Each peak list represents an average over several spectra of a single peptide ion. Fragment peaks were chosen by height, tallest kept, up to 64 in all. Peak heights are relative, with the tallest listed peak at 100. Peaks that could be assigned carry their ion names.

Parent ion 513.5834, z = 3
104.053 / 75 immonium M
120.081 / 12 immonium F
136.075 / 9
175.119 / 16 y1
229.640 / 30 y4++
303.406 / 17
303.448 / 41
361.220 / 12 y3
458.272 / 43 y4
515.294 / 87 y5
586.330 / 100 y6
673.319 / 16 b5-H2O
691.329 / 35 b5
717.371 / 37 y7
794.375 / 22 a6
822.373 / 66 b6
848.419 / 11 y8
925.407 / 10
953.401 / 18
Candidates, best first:
1. NRWFSMMAGPSVR	0.99
Monoisotopic mass: 1537.7282 Da
Bonds covered: 7 of 12

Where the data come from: The sample material stems from Escherichia coli. Fragmentation method: HCD.